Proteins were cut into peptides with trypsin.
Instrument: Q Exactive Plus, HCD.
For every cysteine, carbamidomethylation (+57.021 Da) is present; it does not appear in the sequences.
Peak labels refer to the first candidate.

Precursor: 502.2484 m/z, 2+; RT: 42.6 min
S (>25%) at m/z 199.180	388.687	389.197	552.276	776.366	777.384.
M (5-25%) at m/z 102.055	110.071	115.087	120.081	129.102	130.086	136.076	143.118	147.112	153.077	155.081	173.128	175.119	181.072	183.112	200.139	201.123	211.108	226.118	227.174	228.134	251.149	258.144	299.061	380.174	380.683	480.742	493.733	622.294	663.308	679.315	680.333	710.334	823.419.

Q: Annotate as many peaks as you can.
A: 175.12 = y_1+; 622.29 = y_5+; 679.32 = y_6+; 776.37 = y_7+; 388.69 = y_7++; 228.13 = b_2+; 380.17 = y_7-NH3++; 211.11 = b_2-NH3+; 200.14 = a_2+; 493.73 = prec-NH3++; 120.08 = immonium F

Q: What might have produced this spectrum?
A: INPGNFADR (0.90)

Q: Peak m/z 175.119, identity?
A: The annotation at m/z 175.119 is y_1+, which stands for the last residue (R), charge 1+.

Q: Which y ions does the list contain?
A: y1, y5, y6 and y7.

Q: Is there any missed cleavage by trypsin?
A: Zero.

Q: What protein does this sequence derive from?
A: 4-hydroxy-3-methylbut-2-en-1-yl diphosphate synthase (ferredoxin), chloroplastic (AXG93_4874s1380, A0A176WGN2), residues 196 to 204.